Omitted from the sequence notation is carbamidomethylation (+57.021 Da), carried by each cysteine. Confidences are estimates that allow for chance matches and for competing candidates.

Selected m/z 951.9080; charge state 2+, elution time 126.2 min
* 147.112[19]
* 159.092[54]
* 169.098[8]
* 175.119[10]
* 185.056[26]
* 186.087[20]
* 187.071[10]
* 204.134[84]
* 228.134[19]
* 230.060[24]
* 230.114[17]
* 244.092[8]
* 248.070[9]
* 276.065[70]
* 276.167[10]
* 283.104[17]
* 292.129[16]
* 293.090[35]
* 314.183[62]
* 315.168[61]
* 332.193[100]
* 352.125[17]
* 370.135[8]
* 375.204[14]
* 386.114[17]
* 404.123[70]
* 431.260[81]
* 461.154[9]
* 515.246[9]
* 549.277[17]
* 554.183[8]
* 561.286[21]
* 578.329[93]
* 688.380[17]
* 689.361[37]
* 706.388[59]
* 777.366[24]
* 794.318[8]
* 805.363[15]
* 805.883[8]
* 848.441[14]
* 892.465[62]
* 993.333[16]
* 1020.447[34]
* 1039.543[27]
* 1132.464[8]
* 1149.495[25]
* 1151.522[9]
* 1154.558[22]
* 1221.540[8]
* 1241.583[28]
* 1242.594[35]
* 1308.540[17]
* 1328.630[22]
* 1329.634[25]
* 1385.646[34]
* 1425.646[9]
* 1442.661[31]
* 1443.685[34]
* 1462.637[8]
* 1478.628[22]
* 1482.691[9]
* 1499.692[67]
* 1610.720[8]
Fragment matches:
147.112	y(1) +K
204.134	y(2) +G
332.193	y(3) +Q
431.260	y(4) +V
578.329	y(5) +F
706.388	y(6) +Q
892.465	y(7) +W
1039.543	y(8) +F
1154.558	y(9) +D
1241.583	y(10) +S
1328.630	y(11) +S
1385.646	y(12) +G
1442.661	y(13) +G
1499.692	y(14) +G
276.065	b(2) +CD
404.123	b(3) +Q
314.183	y(3)-18
315.168	y(3)-17
689.361	y(6)-17
1425.646	y(13)-17
1610.720	y(15)-17
805.363	y(15)-18(2+)
386.114	b(3)-18
993.333	b(10)-18
248.070	a(2)
186.087	internal-QG
228.134	internal-VQ
244.092	internal-DQ
375.204	internal-QFV
159.092	W immonium
1242.594	y(10)+i
1329.634	y(11)+i
First choice: CDQGGGSSDFWQFVQGK
Est. probability: 0.99
Formula: C82H115N23O28S
Error: +0.6 ppm
Cleavages seen: 15 of 16
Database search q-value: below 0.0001
Precursor neutral mass: 1901.801 Da

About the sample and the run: Experimental condition: organism: Bdellovibrio bacteriovorus; material: cells; extract: whole cell extract; method: Q Exactive, HCD, 120 min gradient. Cleavage enzyme: trypsin. Fragment ions were generated by HCD.